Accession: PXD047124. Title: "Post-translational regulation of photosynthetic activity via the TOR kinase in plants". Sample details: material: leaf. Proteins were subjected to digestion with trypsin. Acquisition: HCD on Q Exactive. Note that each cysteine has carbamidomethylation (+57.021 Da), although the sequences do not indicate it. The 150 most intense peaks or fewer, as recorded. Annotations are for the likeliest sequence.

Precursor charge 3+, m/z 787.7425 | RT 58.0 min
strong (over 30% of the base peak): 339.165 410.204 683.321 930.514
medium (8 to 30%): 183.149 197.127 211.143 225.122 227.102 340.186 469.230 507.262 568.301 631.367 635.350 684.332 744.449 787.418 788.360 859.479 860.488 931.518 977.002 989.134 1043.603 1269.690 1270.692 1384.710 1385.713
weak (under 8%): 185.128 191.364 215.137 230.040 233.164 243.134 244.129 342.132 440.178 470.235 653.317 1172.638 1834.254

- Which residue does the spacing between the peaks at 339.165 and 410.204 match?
  The gap is 71.039, which matches alanine (A), residue mass 71.037.

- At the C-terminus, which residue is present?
  K, lysine.

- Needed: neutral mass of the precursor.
  Result 2360.206 Da; calc: (m/z − 1.00728) × 3.

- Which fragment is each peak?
  631.367 y5 | 744.449 y6 +I | 859.479 y7 +D | 930.514 y8 +A | 1043.603 y9 +I | 1172.638 y10 +E | 1269.690 y11 +P | 635.350 y11^2 | 1384.710 y12 +D | 225.122 b2 +[Gln->pyro-Glu]-QL | 339.165 b3 +N | 410.204 b4 +A | 507.262 b5 +P | 197.127 a2 | 183.149 internal PL-28 | 185.128 internal IA | 211.143 internal PL | 215.137 internal LE-28 | 227.102 internal PE | 243.134 internal LE | 340.186 internal PLE | 342.132 internal DPE | 469.230 internal PLEE | 568.301 internal PLEEV | 683.321 internal PLEEVD | 470.235 internal PLEE+i | 860.488 y7+i | 931.518 y8+i | 1270.692 y11+i | 1385.713 y12+i

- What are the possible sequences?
  [Gln->pyro-Glu]-QLNAPLEEVDPEIADIIELEK, probability 99%

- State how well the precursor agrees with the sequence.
  The mass error is +2.4 ppm, as the calculated m/z is 787.7406.